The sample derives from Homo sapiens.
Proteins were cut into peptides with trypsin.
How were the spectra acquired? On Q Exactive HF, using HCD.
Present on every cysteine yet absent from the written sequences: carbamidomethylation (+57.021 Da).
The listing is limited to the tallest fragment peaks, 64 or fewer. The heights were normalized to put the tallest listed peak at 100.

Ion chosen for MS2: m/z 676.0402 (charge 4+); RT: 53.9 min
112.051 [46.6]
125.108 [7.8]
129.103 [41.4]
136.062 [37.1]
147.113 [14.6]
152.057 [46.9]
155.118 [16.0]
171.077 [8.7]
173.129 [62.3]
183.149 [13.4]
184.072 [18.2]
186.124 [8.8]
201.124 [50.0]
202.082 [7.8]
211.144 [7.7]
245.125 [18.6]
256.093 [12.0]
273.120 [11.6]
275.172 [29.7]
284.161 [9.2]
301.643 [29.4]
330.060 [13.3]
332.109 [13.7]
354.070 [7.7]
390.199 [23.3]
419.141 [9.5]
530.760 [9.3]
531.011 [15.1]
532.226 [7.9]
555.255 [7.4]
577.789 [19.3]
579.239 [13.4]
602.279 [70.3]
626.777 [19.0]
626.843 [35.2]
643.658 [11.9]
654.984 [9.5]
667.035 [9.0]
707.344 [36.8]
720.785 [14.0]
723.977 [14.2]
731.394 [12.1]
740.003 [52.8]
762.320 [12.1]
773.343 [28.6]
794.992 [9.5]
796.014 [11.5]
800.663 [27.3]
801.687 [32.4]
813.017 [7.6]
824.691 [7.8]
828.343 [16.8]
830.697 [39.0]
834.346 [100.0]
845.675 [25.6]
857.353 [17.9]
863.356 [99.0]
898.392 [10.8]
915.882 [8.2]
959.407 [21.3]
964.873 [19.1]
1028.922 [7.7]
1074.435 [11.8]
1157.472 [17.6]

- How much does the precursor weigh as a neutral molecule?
  Result 2700.132 Da; calc: (m/z − 1.00728) × 4.

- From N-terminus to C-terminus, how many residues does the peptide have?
  Length: 25 residues.

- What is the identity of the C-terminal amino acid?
  Residue: lysine (K).

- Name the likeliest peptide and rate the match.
  LSTDDLKTEEEGKT[Phospho]DGEGNPDDGAK 0.95

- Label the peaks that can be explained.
  834.35: y(23)+++; 863.36: y(24)+++; 602.28: y(6)+; 173.13: a(2)+; 201.12: b(2)+; 129.10: y(1)-H2O+; 275.17: y(3)+; 301.64: y(6)++; 773.34: y(8)+; 800.66: y(22)+++; 390.20: y(4)+; 959.41: y(10)+; 964.87: y(18)++; 1157.47: y(12)-H3PO4+; 147.11: y(1)+; 723.98: y(20)+++; 720.79: y(14)++; 332.11: int(TDD); 579.24: y(12)-H3PO4++; 762.32: y(21)+++; 1074.44: y(11)+; 419.14: int(STDD); 284.16: b(3)-H2O+; 186.12: int(GK); 915.88: y(18)-H3PO4++; 532.23: b(5)+; 354.07: int(T[Phospho]DG); 1028.92: y(19)++

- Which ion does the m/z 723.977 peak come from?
  m/z 723.977, ion y(20)+++, the last 20 residues (LKTEEEGKTDGEGNPDDGAK), charge 3+.